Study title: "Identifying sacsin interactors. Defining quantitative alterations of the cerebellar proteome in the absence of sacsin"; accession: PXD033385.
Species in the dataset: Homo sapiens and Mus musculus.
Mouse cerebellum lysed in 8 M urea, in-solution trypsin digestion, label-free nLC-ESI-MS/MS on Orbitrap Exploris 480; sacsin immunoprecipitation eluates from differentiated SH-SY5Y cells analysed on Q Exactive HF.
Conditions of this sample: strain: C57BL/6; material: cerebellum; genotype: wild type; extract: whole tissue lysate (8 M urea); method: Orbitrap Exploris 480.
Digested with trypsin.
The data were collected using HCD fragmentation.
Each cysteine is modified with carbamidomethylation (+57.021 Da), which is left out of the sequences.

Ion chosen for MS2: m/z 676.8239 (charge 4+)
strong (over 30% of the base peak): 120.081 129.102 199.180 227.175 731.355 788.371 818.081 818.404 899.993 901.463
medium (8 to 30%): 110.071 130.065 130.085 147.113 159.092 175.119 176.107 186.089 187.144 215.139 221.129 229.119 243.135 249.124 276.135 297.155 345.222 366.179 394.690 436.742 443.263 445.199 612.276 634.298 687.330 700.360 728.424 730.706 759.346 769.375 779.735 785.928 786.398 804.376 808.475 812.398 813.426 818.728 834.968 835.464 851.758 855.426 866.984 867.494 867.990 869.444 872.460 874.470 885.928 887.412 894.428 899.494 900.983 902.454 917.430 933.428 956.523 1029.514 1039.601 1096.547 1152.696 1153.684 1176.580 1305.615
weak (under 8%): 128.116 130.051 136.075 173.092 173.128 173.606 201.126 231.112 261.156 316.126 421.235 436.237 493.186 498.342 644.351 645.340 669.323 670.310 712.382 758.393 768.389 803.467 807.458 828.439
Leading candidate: ITGTNAEVMPAQWEFQIGPCEGIR
Confidence: almost certain
Competing matches: none close
Elemental formula: C118H182N32O37S2
Mass error: -4.4 ppm
Explained intensity: 35%
Bonds covered: 13 of 23
Species: Mus musculus
Measured neutral mass: 2703.266 Da
Residues the ladder does not order: I1-T2, G3-E7, P10-W13, C20-E21, G22-I23
Fragment ions:
175.119  y1
345.222  y3
634.298  y5
731.355  y6
366.179  y6++
788.371  y7
394.690  y7++
901.463  y8
1029.514  y9
1176.580  y10
1305.615  y11
894.428  y15++
215.139  b2
687.330  b7
786.398  b8
917.430  b9
669.323  b7-H2O
768.389  b8-H2O
769.375  b8-NH3
187.144  a2
297.155  int. PAQ
612.276  int. PAQWE
759.346  int. PAQWEF
120.081  immonium F
159.092  immonium W